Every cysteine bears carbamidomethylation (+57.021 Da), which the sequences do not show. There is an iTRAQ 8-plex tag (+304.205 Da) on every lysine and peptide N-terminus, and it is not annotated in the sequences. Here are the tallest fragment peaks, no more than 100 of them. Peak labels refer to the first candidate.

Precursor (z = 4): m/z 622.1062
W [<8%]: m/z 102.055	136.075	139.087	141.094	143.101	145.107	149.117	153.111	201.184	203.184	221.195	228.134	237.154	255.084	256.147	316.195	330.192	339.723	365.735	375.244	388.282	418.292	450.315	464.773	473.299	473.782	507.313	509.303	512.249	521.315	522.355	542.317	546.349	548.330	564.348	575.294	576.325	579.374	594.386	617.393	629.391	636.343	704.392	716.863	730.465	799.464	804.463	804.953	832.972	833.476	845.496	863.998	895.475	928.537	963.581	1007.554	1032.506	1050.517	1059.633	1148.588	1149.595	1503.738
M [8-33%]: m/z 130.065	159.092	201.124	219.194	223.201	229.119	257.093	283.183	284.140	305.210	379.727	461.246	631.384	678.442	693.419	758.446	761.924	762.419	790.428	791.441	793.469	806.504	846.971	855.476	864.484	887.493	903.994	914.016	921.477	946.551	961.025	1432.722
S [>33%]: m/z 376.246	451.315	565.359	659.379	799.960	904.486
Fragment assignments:
- y1, 451.315
- y2, 565.359
- y2 2+, 283.183
- y3, 678.442
- y3 2+, 339.723
- y4, 793.469
- y6, 963.581
- y12 2+, 799.960
- y13 2+, 864.484
- y14 2+, 914.016
- b1, 376.246
- b2, 473.299
- b3, 659.379
- b4, 758.446
- b5, 887.493
- b11 2+, 761.924
- b12 2+, 790.428
- b13 2+, 846.971
- b14 2+, 904.486
- b15 2+, 961.025
- y2-NH3, 548.330
- y6-NH3, 946.551
- y6-NH3 2+, 473.782
- y12-NH3 2+, 791.441
- y13-H2O 2+, 855.476
- b14-H2O 2+, 895.475
- a3, 631.384
- VE-CO internal, 201.124
- IN internal, 228.134
- VE internal, 229.119
- PW internal, 284.140
- PWVE internal, 512.249
- PLRGP internal, 521.315
- PLRGPN[Deamidated] internal, 636.343
- Imm-E, 102.055
- Imm-W, 159.092
- intact tag, 305.210
- b11 2+ M+1, 762.419
Top candidate: APWVEPLRGPN[Deamidated]GLDINK (prob. 95%)
Formula: C99[13C]14H181N29[15N]2O31
Monoisotopic mass: 2484.3950 Da
Mass error: +0.3 ppm
Matched intensity: 69%
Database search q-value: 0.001
Protein match: Photosystem II CP43 reaction center protein (psbC, A0A6B9XQU0)
Residues: 361-377
Protein's organism: Phaeodactylum tricornutum

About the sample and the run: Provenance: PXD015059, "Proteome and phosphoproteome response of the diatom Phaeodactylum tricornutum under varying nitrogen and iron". Source organism: Phaeodactylum tricornutum. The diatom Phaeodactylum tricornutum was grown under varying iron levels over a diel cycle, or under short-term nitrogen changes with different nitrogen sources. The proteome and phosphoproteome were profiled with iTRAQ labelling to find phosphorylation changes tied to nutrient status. The sample: material: cells. Proteins were cut into peptides with trypsin. Instrument: LTQ Orbitrap Velos.